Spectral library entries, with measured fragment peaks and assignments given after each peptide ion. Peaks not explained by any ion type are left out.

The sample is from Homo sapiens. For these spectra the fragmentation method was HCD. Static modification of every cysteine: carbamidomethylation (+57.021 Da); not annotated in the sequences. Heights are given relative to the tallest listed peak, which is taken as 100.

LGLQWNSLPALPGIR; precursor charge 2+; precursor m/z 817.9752
productMz = 202.082; rel_int = 5; label = NS internal | productMz = 242.150; rel_int = 8; label = LQ internal | productMz = 284.196; rel_int = 5; label = b(3) | productMz = 299.171; rel_int = 7; label = GLQ internal | productMz = 412.256; rel_int = 8; label = b(4)
productMz = 425.251; rel_int = 5; label = y(4)-NH3 | productMz = 442.277; rel_int = 38; label = y(4) | productMz = 485.254; rel_int = 2; label = GLQW internal | productMz = 555.363; rel_int = 4; label = y(5) | productMz = 570.339; rel_int = 4; label = a(5)
productMz = 598.333; rel_int = 4; label = b(5) | productMz = 626.399; rel_int = 3; label = y(6) | productMz = 667.374; rel_int = 7; label = y(12)-H2O++ | productMz = 695.349; rel_int = 3; label = b(6)-NH3 | productMz = 712.379; rel_int = 2; label = b(6)
productMz = 723.451; rel_int = 100; label = y(7) | productMz = 782.390; rel_int = 3; label = b(7)-NH3 | productMz = 799.406; rel_int = 2; label = b(7) | productMz = 809.458; rel_int = 3; label = prec-NH3++ | productMz = 836.535; rel_int = 17; label = y(8)
productMz = 894.484; rel_int = 3; label = b(8)-H2O | productMz = 895.474; rel_int = 5; label = b(8)-NH3 | productMz = 912.492; rel_int = 4; label = b(8) | productMz = 923.568; rel_int = 21; label = y(9) | productMz = 1020.584; rel_int = 3; label = y(10)-NH3
productMz = 1037.610; rel_int = 39; label = y(10) | productMz = 1080.582; rel_int = 1; label = b(10) | productMz = 1206.667; rel_int = 3; label = y(11)-NH3 | productMz = 1223.690; rel_int = 43; label = y(11) | productMz = 1351.737; rel_int = 3; label = y(12)
ID confidence: 0.99

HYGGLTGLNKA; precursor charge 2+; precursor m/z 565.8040
productMz = 201.123; rel_int = 7; label = y(2)-NH3 | productMz = 218.150; rel_int = 31; label = y(2) | productMz = 243.145; rel_int = 20; label = NK internal | productMz = 273.135; rel_int = 79; label = a(2) | productMz = 301.129; rel_int = 100; label = b(2)
productMz = 306.151; rel_int = 7; label = b(6)-H2O++ | productMz = 315.166; rel_int = 9; label = y(3)-NH3 | productMz = 332.193; rel_int = 20; label = y(3) | productMz = 334.662; rel_int = 9; label = b(7)-H2O++ | productMz = 340.140; rel_int = 13; label = b(3)-H2O
productMz = 358.150; rel_int = 6; label = b(3) | productMz = 415.172; rel_int = 7; label = b(4) | productMz = 497.270; rel_int = 5; label = y(10)++ | productMz = 500.262; rel_int = 18; label = a(5) | productMz = 502.299; rel_int = 8; label = y(5)
productMz = 512.275; rel_int = 7; label = b(10)-H2O++ | productMz = 512.763; rel_int = 9; label = b(10)-NH3++ | productMz = 521.278; rel_int = 6; label = b(10)++ | productMz = 528.257; rel_int = 20; label = b(5) | productMz = 556.794; rel_int = 17; label = prec-H2O++
productMz = 557.287; rel_int = 38; label = prec-NH3++ | productMz = 603.345; rel_int = 13; label = y(6) | productMz = 611.291; rel_int = 15; label = b(6)-H2O | productMz = 629.306; rel_int = 15; label = b(6) | productMz = 668.315; rel_int = 17; label = b(7)-H2O
productMz = 686.326; rel_int = 49; label = b(7) | productMz = 771.414; rel_int = 30; label = a(8) | productMz = 773.449; rel_int = 7; label = y(8) | productMz = 781.402; rel_int = 11; label = b(8)-H2O | productMz = 799.409; rel_int = 63; label = b(8)
productMz = 813.449; rel_int = 23; label = y(9)-NH3 | productMz = 830.471; rel_int = 83; label = y(9) | productMz = 885.459; rel_int = 6; label = a(9) | productMz = 895.443; rel_int = 8; label = b(9)-H2O | productMz = 913.451; rel_int = 54; label = b(9)
productMz = 976.515; rel_int = 13; label = y(10)-NH3 | productMz = 993.537; rel_int = 63; label = y(10)
ID confidence: 0.99